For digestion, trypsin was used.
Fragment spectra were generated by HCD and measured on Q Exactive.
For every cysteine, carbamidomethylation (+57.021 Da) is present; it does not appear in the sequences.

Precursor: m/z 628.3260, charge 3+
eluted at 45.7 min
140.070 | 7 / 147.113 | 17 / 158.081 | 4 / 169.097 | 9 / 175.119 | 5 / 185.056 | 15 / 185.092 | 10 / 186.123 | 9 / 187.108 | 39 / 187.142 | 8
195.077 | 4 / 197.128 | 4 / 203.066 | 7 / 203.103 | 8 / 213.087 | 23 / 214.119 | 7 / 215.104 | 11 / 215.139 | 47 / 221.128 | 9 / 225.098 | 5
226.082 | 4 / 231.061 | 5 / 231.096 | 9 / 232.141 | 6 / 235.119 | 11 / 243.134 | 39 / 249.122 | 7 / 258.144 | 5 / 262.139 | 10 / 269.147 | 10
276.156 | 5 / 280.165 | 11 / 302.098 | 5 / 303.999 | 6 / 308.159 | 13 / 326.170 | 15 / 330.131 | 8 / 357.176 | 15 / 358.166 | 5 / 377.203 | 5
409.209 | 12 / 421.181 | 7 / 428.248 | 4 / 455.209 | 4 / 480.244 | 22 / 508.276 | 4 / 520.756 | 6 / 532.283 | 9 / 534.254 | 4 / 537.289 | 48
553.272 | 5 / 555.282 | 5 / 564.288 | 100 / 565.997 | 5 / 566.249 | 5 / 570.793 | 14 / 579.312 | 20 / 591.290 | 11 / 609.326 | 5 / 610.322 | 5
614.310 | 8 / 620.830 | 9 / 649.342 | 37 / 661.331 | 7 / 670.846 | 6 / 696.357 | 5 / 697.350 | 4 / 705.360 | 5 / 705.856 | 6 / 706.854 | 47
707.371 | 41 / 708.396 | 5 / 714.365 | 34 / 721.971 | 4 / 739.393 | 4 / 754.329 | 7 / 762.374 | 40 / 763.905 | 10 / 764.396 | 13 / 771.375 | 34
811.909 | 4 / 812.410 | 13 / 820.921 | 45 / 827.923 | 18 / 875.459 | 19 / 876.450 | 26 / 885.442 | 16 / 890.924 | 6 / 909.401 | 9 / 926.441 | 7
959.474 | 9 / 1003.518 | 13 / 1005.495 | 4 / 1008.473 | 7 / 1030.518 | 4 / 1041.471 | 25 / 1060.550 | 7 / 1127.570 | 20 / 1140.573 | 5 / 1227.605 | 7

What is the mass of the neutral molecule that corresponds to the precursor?
From (m/z − 1.00728) × 3 we get 1881.956 Da.

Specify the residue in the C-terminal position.
The residue is arginine (R).

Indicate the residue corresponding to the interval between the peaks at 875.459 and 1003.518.
Here the gap is 128.059, a match for glutamine (Q) with its residue mass of 128.059.

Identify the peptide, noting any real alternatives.
LENVSLSHQLTETQQR
Reliability: very strong
Could also be: none close

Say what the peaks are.
175.119: y1, 532.283: y4, 661.331: y5, 762.374: y6, 875.459: y7, 1003.518: y8, 1140.573: y9, 570.793: y9++, 1227.605: y10, 614.310: y10++, 670.846: y11++, 714.365: y12++, 763.905: y13++, 820.921: y14++, 885.442: y15++, 243.134: b2, 357.176: b3, 705.360: y12-H2O++, 705.856: y12-NH3++, 811.909: y14-H2O++, 812.410: y14-NH3++, 215.139: a2
Another precursor seems to contribute: ETLEDGLPAHDGLPAHGR/3 at m/z 628.98, with 231.096: b2, 232.141: y2, 537.289: y5, 926.441: b9, 959.474: y9, 1030.518: y10, 1127.570: y11